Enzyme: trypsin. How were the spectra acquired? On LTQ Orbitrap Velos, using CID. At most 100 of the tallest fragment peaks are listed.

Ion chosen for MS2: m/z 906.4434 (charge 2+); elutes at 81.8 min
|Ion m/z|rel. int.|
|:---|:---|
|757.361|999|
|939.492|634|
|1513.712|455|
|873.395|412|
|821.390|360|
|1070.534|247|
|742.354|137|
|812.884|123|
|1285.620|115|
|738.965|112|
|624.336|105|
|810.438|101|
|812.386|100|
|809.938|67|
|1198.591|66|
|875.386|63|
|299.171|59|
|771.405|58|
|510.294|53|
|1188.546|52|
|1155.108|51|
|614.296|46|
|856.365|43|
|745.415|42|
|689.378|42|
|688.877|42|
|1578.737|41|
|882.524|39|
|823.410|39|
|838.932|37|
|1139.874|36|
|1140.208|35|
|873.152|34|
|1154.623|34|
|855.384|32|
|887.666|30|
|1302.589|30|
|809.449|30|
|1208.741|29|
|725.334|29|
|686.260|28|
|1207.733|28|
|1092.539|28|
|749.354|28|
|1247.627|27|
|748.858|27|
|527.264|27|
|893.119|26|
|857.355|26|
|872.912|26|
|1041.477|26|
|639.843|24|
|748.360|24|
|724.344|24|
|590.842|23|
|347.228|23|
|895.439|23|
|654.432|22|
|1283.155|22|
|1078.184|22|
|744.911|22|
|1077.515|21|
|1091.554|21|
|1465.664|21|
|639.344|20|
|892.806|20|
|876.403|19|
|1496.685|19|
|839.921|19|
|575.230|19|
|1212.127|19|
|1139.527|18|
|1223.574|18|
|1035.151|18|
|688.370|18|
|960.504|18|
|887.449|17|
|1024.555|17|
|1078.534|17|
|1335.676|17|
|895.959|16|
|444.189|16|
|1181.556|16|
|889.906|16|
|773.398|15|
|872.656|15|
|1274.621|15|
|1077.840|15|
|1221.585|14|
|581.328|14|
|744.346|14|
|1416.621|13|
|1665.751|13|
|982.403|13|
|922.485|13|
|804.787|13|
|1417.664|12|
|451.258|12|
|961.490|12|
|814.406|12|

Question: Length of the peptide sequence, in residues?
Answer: The peptide has 16 residues.

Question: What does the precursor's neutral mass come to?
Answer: The expression (m/z − 1.00728) × 2 evaluates to 1810.872 Da.

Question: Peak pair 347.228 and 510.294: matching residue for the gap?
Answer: The gap is 163.066, which matches tyrosine (Y), residue mass 163.063.

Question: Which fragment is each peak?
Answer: y3 347.23; y4 510.29; y5 624.34; y6 771.41; y8 939.49; y9 1070.53; y10 1198.59; y11 1285.62; y13 1513.71; y13 2+ 757.36; y14 2+ 821.39; b3 299.17; b5 527.26; b6 614.30; b7 742.35; b8 873.40; b10 1041.48; b11 1188.55; b12 1302.59; b13 1465.66; b14 1578.74; y10-NH3 1181.56; y13-NH3 1496.69; y13-H2O 2+ 748.36; y13-NH3 2+ 748.86; y14-H2O 2+ 812.39; y14-NH3 2+ 812.88; b7-H2O 724.34; b7-NH3 725.33; b8-H2O 855.38; b8-NH3 856.37; internal-QPMS 444.19; internal-PMSQM 575.23; y13-NH3 2+ 13C 749.35

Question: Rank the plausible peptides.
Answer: AVQPMSQMPAFNYLSK (99%)

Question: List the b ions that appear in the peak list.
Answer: b3, b5, b6, b7, b8, b10, b11, b12, b13 and b14.

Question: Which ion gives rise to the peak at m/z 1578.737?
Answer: What appears at m/z 1578.737 is b14, namely the first 14 residues (AVQPMSQMPAFNYL), charge 1+.

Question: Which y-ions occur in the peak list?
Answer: y3, y4, y5, y6, y8, y9, y10, y11, y13 and y14.

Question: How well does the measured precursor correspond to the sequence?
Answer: Error in ppm: -1.3 (calculated m/z 906.4446).